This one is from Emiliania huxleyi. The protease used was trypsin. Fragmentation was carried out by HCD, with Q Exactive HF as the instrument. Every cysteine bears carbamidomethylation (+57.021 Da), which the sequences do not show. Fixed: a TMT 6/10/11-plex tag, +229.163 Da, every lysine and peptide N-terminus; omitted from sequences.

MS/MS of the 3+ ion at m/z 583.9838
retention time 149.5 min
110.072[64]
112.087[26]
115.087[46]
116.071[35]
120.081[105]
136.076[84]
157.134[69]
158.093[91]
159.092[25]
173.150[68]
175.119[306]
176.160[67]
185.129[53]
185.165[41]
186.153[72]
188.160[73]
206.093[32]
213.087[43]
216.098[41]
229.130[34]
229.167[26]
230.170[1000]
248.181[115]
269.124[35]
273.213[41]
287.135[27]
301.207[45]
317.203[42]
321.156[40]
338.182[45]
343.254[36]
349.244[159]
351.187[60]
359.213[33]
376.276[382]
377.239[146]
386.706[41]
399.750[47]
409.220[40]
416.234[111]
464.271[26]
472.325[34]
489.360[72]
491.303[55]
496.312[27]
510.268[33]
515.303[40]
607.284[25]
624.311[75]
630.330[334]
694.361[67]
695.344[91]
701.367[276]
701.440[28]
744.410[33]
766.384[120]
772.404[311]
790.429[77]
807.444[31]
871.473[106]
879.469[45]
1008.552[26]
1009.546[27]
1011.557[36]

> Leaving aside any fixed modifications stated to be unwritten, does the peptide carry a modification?
The answer is no.

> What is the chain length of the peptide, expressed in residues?
15 residues long.

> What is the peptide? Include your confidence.
ADVDAAVLAANTAYR (99%)

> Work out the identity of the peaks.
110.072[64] n/a
112.087[26] immonium R-NH3
115.087[46] n/a
116.071[35] n/a
120.081[105] n/a
136.076[84] immonium Y
157.134[69] n/a
158.093[91] y1-NH3
159.092[25] n/a
173.150[68] n/a
175.119[306] y1
176.160[67] n/a
185.129[53] n/a
185.165[41] n/a
186.153[72] n/a
188.160[73] n/a
206.093[32] n/a
213.087[43] n/a
216.098[41] n/a
229.130[34] n/a
229.167[26] n/a
230.170[1000] tag ion
248.181[115] n/a
269.124[35] int(ANT-H2O)
273.213[41] a1
287.135[27] int(ANT)
301.207[45] b1
317.203[42] n/a
321.156[40] y2-NH3
338.182[45] y2
343.254[36] n/a
349.244[159] n/a
351.187[60] n/a
359.213[33] n/a
376.276[382] n/a
377.239[146] n/a
386.706[41] n/a
399.750[47] n/a
409.220[40] y3
416.234[111] b2
464.271[26] n/a
472.325[34] n/a
489.360[72] n/a
491.303[55] n/a
496.312[27] n/a
510.268[33] y4
515.303[40] b3
607.284[25] y5-NH3
624.311[75] y5
630.330[334] b4
694.361[67] n/a
695.344[91] y6
701.367[276] b5
701.440[28] n/a
744.410[33] a6
766.384[120] y7
772.404[311] b6
790.429[77] n/a
807.444[31] n/a
871.473[106] b7
879.469[45] y8
1008.552[26] n/a
1009.546[27] n/a
1011.557[36] n/a

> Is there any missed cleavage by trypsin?
The peptide contains none.

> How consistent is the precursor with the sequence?
From the calculated m/z, 583.9826, an error of +2.0 ppm follows.